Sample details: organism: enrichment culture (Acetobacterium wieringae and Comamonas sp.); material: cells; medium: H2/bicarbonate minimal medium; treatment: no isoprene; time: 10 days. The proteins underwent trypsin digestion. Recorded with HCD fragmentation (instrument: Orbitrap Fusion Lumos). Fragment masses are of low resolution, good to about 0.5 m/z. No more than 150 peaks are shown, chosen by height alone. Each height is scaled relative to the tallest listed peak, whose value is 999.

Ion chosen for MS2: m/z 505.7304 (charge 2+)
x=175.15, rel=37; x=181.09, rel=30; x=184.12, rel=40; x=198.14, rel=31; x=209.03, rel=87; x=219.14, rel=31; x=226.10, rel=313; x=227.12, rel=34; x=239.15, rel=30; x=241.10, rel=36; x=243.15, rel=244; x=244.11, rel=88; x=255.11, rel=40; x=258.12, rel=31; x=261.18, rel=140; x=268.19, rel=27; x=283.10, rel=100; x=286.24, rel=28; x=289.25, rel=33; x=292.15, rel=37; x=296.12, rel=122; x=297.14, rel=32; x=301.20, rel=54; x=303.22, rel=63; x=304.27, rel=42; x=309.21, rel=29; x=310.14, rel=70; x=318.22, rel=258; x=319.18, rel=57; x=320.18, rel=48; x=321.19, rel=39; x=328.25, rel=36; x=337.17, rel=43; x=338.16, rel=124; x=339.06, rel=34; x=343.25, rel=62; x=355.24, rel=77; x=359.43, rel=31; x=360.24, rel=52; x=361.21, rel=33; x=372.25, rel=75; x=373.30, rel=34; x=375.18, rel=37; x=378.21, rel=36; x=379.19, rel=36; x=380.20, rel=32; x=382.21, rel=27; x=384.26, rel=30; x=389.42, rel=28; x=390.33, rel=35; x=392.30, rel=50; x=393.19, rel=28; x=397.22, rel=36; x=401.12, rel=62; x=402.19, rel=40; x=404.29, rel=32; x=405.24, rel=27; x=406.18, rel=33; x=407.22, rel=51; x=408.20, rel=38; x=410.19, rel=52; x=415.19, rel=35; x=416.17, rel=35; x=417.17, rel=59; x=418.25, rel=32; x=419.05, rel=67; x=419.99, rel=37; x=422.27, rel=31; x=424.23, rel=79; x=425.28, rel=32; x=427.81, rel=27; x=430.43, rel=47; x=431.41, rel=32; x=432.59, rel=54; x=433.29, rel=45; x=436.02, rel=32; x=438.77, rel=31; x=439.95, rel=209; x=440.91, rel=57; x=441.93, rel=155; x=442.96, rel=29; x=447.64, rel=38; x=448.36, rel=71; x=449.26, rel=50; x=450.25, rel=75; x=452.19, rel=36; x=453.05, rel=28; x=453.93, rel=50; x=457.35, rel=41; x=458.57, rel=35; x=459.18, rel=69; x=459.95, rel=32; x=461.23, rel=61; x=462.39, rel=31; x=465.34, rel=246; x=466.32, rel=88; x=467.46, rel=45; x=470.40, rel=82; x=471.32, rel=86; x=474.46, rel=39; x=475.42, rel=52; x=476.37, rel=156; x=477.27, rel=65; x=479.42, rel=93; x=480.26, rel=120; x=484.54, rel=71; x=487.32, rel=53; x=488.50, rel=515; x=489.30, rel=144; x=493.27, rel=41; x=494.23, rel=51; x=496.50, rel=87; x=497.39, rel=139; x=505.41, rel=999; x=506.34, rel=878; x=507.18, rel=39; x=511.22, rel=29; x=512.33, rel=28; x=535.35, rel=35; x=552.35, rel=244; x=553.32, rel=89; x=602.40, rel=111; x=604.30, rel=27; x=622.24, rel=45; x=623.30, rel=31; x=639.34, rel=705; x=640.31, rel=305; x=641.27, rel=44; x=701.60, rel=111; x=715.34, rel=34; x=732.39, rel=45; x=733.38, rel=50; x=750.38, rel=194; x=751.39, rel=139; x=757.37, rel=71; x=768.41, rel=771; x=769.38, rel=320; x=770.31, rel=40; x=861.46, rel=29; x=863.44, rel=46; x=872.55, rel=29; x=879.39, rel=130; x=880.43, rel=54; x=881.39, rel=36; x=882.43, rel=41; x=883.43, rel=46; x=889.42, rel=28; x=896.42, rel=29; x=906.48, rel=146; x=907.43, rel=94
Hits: {"NQESSFGNK": "almost certain, 99%"}
Formula: C41H63N13O17
Monoisotopic mass: 1009.4465 Da
Mass error: -0.2 ppm
Explained intensity: 33%
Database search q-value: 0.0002
Precursor neutral mass: 1009.446 Da
Stretches of unproven order: N8-K9
Explained peaks: 226.10 = b2-NH3; 243.15 = b2; 261.18 = y2; 301.20 = y3-NH3; 318.22 = y3; 355.24 = b3-NH3; 372.25 = b3; 459.18 = b4; 465.34 = y4; 466.32 = y4 isotope; 552.35 = y5; 553.32 = y5 isotope; 639.34 = y6; 640.31 = y6 isotope; 732.39 = b7-H2O; 750.38 = b7; 768.41 = y7; 769.38 = y7 isotope; 879.39 = y8-NH3; 880.43 = y8-NH3 isotope; 896.42 = y8